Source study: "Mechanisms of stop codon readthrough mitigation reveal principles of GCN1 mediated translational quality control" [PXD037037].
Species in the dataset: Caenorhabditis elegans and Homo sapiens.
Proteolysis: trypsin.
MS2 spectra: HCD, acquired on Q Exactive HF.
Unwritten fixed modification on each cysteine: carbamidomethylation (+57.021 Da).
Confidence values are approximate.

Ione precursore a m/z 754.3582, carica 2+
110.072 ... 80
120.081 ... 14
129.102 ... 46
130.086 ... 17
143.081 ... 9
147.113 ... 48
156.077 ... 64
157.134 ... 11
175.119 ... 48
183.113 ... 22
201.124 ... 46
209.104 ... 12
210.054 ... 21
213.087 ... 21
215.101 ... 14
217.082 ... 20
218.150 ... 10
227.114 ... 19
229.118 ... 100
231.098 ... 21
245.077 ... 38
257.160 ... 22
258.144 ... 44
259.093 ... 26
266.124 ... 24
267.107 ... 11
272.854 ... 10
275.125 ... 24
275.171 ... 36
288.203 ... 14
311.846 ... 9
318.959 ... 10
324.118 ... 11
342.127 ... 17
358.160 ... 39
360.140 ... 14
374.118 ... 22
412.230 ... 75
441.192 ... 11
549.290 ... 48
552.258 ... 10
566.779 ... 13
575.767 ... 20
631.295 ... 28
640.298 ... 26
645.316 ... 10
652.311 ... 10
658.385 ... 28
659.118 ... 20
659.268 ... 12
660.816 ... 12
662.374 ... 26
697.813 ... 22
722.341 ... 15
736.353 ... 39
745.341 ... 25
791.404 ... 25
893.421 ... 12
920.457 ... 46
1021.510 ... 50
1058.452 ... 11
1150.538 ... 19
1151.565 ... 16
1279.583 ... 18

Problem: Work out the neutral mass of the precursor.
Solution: It is 1506.702 Da, since (m/z − 1.00728) × 2 gives that value.

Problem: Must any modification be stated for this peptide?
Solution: No.

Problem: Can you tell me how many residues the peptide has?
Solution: It contains 12 residues.

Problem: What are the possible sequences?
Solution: LDEETEELHHQK (very strong)

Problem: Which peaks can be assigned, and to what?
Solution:
* 147.113 = y1
* 275.171 = y2
* 412.230 = y3
* 549.290 = y4
* 662.374 = y5
* 791.404 = y6
* 920.457 = y7
* 1021.510 = y8
* 1150.538 = y9
* 1279.583 = y10
* 640.298 = y10++
* 697.813 = y11++
* 229.118 = b2
* 358.160 = b3
* 129.102 = y1-H2O
* 130.086 = y1-NH3
* 257.160 = y2-H2O
* 258.144 = y2-NH3
* 566.779 = y9-H2O++
* 631.295 = y10-H2O++
* 201.124 = a2
* 745.341 = prec-H2O++
* 213.087 = int ET-H2O
* 217.082 = int DE-CO
* 231.098 = int ET
* 245.077 = int DE
* 259.093 = int EE
* 266.124 = int HQ
* 275.125 = int HH
* 342.127 = int EET-H2O
* 360.140 = int EET
* 374.118 = int DEE
* 110.072 = Imm-H